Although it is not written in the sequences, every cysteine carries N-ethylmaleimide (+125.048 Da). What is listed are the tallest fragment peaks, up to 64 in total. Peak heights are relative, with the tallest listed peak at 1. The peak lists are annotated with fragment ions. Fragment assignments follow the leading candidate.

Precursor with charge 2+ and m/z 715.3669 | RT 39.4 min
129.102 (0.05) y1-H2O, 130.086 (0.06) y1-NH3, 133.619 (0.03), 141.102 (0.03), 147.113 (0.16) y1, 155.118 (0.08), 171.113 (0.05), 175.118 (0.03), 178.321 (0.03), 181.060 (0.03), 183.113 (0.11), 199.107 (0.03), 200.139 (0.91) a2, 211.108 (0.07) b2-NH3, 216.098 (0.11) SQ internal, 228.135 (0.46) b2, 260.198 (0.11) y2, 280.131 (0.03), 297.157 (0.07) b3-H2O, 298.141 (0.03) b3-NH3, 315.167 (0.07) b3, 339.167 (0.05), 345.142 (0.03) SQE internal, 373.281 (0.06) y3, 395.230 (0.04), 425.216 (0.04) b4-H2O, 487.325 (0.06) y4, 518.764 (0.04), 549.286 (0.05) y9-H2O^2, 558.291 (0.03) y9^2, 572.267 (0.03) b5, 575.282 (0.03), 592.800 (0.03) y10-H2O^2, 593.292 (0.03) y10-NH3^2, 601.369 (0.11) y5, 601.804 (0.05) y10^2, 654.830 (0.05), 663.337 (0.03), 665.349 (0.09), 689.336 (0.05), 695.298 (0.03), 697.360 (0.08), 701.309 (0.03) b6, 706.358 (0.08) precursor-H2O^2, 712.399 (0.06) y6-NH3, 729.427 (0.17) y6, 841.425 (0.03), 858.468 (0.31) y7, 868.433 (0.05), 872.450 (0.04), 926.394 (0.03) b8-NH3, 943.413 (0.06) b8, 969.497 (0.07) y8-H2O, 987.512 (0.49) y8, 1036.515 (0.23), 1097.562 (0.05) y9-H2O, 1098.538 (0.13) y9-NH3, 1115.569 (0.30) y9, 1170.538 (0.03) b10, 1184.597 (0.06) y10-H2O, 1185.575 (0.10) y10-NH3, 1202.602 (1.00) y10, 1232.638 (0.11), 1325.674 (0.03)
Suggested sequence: NLSQEEQNNLIK
Certainty: very strong, 99%
Modified residues: none
Mass error: -1.1 ppm
Share of listed intensity explained: 80%
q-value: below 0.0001
Termini: one end was not made by the enzyme
Residues the ladder does not order: N1-L2

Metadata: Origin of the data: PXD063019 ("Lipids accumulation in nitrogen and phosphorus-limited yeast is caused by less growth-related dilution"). Species in the dataset: Yarrowia lipolytica and Rhodotorula toruloides. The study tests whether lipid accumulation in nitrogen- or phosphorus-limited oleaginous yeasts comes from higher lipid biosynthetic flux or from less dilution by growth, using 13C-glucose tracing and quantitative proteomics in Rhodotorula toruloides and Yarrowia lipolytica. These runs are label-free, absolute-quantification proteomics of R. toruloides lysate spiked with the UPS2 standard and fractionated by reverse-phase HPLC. Peptides were generated by digestion with trypsin. Peptide fragmentation: HCD.